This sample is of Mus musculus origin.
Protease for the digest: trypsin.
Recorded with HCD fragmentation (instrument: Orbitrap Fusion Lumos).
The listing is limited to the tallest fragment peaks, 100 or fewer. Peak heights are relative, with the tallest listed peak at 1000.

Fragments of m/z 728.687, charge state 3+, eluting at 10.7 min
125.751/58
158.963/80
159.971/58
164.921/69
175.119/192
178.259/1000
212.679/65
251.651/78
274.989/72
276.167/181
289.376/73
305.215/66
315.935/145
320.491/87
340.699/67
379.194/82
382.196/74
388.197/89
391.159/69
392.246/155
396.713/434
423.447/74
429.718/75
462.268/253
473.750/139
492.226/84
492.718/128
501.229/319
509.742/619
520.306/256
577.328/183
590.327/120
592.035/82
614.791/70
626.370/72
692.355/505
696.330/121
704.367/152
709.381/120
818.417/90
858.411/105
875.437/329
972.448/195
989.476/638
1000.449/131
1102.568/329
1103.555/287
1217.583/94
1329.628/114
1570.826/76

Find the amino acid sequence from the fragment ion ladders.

The precursor's neutral mass is 2183.039 Da, given m/z 728.687 and charge 3+.

Here is the y series, read from the C-terminus and starting from water plus a proton (19.018):
y1 175.119: +156.101 = R
y2 276.167: +101.048 = T
y4 462.268: +186.101 = a gap that could be S + V
y5 590.327: +128.059 = Q
y6 704.367: +114.040 = N
y7 818.417: +114.050 = N
y8 875.437: +57.020 = G
y9 989.476: +114.039 = N
y10 1102.568: +113.092 = L/I
y11 1217.583: +115.015 = D
From the final y ion to the whole peptide (MH+): 966.46 = residues not identified by this step

b ions in order from the N-terminus, measured from a proton (1.007):
b1 392.246: +391.239 = S with the terminal +304.21
b2 520.306: +128.060 = Q
b3 577.328: +57.022 = G
b4 692.355: +115.027 = D

Joining the ladders at b 692.355 and y 1217.583: 275.12 = a gap that could be F + Q

The steps fix (+304.21)-SQGD{275.12}DLNGNNQ{186.101}TR, where a mass stands for residues that they leave open. L = Leu or Ile.

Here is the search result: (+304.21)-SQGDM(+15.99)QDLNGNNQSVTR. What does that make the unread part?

M(+15.99)Q weighs 275.094, for the gap of 275.12.
SV weighs 186.100, for the gap of 186.101.
Peptide mass: 2183.020 Da (calculated).

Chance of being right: 90%
Annotation:
y1 175.12
y2 276.17
y4 462.27
y5 590.33
y6 704.37
y7 818.42
y8 875.44
y9 989.48
y10 1102.57
y11 1217.58
b1 392.25
b2 520.31
b3 577.33
b4 692.36
y8-NH3 858.41
y9-NH3 972.45
cleaved tag 305.22